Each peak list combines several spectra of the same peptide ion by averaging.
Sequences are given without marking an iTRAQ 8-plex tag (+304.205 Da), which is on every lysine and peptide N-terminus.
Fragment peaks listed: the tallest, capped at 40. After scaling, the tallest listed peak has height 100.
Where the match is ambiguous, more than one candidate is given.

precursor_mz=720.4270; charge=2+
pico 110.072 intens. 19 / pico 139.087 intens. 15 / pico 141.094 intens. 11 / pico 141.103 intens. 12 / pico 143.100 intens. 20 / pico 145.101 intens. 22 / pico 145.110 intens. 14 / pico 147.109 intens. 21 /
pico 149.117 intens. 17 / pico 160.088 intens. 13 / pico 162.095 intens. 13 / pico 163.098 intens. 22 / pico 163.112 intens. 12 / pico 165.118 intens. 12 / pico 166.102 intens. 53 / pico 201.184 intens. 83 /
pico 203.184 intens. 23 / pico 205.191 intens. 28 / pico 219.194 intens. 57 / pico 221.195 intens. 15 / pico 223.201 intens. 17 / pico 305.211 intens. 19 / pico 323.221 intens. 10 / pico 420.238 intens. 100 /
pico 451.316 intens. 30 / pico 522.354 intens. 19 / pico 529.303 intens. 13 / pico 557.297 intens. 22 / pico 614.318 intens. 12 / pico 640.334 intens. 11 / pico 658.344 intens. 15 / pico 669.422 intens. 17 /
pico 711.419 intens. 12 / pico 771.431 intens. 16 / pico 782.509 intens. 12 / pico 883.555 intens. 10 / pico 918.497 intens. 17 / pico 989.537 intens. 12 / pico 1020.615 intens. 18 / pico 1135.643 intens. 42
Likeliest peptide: DHTLFAK (99%)
Calculated monoisotopic mass: 1438.8394 Da; Share of listed intensity explained: 40%; Bonds covered: 6 of 6; From protein: Large ribosomal subunit protein bL27 (rpmA, P0A7L8); Order not shown by the fragments: none
Explained peaks: 110.07 Imm-H; 305.21 intact tag; 420.24 b1; 451.32 y1; 522.35 y2; 529.30 a2; 557.30 b2; 640.33 b3-H2O; 658.34 b3; 669.42 y3; 711.42 prec-H2O^2; 771.43 b4; 782.51 y4; 883.56 y5; 918.50 b5; 989.54 b6; 1020.62 y6

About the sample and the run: The analysed material came from Escherichia coli. The method of fragmentation was HCD.